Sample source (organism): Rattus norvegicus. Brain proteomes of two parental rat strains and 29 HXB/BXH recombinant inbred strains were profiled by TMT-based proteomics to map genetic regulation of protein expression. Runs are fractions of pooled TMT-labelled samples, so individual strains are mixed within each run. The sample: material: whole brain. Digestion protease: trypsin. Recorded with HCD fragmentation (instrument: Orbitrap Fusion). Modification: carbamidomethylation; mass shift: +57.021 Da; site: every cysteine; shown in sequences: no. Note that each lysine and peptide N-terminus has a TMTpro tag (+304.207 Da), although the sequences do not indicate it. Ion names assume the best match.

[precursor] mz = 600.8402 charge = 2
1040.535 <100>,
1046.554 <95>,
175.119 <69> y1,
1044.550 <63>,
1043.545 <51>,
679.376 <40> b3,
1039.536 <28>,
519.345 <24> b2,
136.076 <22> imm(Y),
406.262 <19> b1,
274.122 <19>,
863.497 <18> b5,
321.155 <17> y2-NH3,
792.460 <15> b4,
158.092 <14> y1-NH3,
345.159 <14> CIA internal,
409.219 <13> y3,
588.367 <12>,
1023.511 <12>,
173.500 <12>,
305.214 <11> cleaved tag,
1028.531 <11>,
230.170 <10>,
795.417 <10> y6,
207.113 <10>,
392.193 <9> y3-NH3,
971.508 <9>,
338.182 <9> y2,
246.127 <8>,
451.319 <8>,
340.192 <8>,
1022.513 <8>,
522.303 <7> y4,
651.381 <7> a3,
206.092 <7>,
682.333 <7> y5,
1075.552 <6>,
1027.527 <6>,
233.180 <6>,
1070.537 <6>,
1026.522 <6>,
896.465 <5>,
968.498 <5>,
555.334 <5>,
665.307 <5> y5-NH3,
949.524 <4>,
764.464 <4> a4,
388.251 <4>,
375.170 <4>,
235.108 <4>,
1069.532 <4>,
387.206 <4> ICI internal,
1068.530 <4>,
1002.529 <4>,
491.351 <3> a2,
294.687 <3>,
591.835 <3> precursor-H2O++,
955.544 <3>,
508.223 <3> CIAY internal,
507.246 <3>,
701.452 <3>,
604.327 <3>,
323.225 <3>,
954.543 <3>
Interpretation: TICIAYR
P(correct): 90%
Next best: TLCIAYR (5%)
Chemical formula: C47[13C]7H90N12[15N]2O14S
Monoisotopic mass: 1199.6657 Da
Mass error: +0.1 ppm
Backbone bonds with an ion: 6 of 6
Precursor neutral mass: 1199.666 Da
Stretches of unproven order: none